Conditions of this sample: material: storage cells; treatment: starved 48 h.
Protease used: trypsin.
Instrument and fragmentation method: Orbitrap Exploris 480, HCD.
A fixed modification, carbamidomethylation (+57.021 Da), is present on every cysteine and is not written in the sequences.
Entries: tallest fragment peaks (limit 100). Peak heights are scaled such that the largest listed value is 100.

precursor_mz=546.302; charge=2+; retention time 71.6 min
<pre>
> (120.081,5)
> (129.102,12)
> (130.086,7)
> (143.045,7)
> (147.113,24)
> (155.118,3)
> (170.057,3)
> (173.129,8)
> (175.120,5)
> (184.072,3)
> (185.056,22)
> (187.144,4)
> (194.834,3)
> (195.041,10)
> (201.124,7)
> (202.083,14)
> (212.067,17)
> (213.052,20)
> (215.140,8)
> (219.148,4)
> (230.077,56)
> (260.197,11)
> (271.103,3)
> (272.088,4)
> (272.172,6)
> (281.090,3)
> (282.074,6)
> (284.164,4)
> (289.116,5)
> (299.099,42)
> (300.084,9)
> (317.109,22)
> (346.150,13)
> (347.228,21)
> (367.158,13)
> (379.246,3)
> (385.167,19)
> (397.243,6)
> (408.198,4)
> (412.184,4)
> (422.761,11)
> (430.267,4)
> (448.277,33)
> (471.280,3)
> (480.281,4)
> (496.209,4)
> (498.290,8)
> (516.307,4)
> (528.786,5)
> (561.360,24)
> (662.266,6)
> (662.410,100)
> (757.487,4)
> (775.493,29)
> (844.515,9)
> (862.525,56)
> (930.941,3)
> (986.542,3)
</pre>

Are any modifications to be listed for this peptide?
No modification to report.

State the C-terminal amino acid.
Lysine, K.

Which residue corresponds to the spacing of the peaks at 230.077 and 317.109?
The difference is 87.032, which corresponds to serine (S), residue mass 87.032.

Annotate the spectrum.
147.113 y1 +K, 260.197 y2 +L, 347.228 y3 +S, 448.277 y4 +T, 561.360 y5 +L, 662.410 y6 +T, 775.493 y7 +L, 862.525 y8 +S, 230.077 b2 +DN, 317.109 b3 +S, 129.102 y1-H2O, 130.086 y1-NH3, 430.267 y4-H2O, 757.487 y7-H2O, 379.246 y7-H2O++, 844.515 y8-H2O, 422.761 y8-H2O++, 212.067 b2-H2O, 213.052 b2-NH3, 299.099 b3-H2O, 300.084 b3-NH3, 412.184 b4-H2O, 202.083 a2, 289.116 a3, 173.129 internal SL-CO, 187.144 internal LT-CO, 201.124 internal SL, 215.140 internal LT

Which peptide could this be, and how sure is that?
DNSLTLTSLK (confidence 99%)

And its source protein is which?
Apple domain-containing protein (RvY_12231-1, A0A1D1VIR9, Ramazzottius varieornatus), residues 830 to 839.

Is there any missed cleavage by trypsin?
Zero missed sites.

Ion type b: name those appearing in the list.
b2 and b3.